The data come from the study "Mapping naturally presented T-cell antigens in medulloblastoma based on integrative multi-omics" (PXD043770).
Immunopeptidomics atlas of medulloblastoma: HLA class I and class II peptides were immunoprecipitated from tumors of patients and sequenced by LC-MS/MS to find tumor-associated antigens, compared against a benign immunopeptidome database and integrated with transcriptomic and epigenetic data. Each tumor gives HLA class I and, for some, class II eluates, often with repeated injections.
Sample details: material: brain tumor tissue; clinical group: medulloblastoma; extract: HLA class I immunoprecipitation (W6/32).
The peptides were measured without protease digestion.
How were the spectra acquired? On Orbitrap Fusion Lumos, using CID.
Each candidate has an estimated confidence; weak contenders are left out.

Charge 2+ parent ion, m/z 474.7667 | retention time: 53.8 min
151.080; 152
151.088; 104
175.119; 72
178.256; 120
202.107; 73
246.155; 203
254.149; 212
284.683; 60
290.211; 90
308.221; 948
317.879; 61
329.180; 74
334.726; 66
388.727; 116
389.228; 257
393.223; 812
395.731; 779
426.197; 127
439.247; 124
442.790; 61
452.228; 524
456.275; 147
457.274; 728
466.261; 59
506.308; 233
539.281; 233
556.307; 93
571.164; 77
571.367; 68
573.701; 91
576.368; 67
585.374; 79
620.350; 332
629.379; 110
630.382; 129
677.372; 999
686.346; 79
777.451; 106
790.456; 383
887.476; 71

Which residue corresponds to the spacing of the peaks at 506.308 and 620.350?
For a gap of 114.042, the match is asparagine (N), with residue mass 114.043.

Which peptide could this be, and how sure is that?
ASLGNLFAR
Estimated confidence: almost certain

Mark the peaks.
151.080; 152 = n/a
151.088; 104 = n/a
175.119; 72 = y1
178.256; 120 = n/a
202.107; 73 = n/a
246.155; 203 = y2
254.149; 212 = b3-H2O
284.683; 60 = n/a
290.211; 90 = n/a
308.221; 948 = n/a
317.879; 61 = n/a
329.180; 74 = b4
334.726; 66 = n/a
388.727; 116 = n/a
389.228; 257 = n/a
393.223; 812 = y3
395.731; 779 = y7++
426.197; 127 = b5-NH3
439.247; 124 = y8++
442.790; 61 = n/a
452.228; 524 = n/a
456.275; 147 = n/a
457.274; 728 = n/a
466.261; 59 = n/a
506.308; 233 = y4
539.281; 233 = b6-NH3
556.307; 93 = b6
571.164; 77 = n/a
571.367; 68 = n/a
573.701; 91 = n/a
576.368; 67 = n/a
585.374; 79 = n/a
620.350; 332 = y5
629.379; 110 = n/a
630.382; 129 = n/a
677.372; 999 = y6
686.346; 79 = b7-NH3
777.451; 106 = n/a
790.456; 383 = y7
887.476; 71 = n/a

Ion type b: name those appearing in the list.
b4 and b6.